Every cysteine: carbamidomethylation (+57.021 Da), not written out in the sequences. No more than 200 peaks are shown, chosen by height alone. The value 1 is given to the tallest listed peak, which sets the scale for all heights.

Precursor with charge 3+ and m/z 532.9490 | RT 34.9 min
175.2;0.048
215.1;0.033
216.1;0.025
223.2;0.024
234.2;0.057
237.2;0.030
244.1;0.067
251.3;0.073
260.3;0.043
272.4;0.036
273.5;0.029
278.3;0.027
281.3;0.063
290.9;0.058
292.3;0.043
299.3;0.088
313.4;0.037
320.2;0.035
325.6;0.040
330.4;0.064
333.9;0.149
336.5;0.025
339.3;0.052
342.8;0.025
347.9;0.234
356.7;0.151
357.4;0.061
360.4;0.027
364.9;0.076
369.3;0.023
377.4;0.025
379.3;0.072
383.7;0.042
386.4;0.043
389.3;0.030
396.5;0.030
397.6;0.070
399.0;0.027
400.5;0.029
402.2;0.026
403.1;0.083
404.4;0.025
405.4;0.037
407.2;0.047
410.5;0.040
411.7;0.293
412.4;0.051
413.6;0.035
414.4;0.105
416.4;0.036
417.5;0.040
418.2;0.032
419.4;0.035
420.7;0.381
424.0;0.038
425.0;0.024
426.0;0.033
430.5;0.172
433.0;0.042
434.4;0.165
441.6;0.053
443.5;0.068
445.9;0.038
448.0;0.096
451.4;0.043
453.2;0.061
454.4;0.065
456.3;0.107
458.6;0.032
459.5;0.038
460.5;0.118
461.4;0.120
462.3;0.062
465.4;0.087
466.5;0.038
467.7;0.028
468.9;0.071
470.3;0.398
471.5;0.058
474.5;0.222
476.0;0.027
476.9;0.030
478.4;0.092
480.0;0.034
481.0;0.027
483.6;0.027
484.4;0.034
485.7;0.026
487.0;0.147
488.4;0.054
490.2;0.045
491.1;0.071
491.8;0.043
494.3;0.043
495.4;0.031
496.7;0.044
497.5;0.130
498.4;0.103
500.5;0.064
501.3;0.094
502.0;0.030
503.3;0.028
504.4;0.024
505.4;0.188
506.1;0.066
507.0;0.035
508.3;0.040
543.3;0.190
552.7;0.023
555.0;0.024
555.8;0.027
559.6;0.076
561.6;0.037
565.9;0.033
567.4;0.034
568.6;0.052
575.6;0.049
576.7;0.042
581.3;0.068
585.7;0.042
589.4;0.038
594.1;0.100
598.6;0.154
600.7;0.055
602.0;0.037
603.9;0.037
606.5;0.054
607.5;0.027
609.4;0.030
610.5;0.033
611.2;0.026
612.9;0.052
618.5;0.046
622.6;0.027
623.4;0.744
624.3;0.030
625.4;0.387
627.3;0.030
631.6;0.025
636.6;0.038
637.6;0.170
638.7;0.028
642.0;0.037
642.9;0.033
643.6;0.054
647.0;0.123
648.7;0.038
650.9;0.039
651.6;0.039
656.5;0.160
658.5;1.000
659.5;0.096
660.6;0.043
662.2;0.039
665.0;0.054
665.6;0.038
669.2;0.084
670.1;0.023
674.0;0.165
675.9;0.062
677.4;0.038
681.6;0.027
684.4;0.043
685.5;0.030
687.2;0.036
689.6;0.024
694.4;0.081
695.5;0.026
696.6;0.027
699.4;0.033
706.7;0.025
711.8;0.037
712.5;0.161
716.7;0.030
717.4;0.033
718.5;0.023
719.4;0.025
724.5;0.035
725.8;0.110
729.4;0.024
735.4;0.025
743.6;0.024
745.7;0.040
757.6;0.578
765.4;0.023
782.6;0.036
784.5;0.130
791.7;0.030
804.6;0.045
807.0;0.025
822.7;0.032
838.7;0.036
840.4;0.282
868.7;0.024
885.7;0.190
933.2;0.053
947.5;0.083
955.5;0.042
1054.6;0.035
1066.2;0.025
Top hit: LHPNYSQVDIGLIK
Confidence: 0.99
PTMs: none | Precursor error: -26.3 ppm | Intensity explained: 32% | Bond coverage: 7 of 13 | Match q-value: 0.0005 | Organism: Homo sapiens | Neutral mass: 1595.825 Da | Peptide ends: one end was not made by the enzyme | Residues the ladder does not order: L1-H2, P3-Y5, G11-K14
Identified fragments: 251.3 b(2); 356.7 b(6)^2; 420.7 b(7)^2; 430.5 y(4); 434.4 a(4) or y(8)-H2O^2; 461.4 b(8)-H2O^2; 470.3 b(8)^2; 487.0 y(9)^2; 543.3 y(5); 625.4 b(5) or y(11)^2; 658.5 y(6); 659.5 y(6) 13C; 674.0 y(12)^2; 694.4 b(6)-H2O; 695.5 b(6)-H2O 13C; 712.5 b(6); 757.6 y(7); 840.4 b(7); 885.7 y(8); 1054.6 b(9)

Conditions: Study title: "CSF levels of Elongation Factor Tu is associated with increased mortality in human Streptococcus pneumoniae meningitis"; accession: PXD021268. organism=Homo sapiens. Sample conditions: material: cerebrospinal fluid; clinical group: pneumococcal meningitis; time: hospital admission, before antibiotics. Proteolysis: trypsin. MS instrument: LTQ Orbitrap | fragmentation: CID. Fragments were measured at unit resolution, so match them within 0.5 m/z.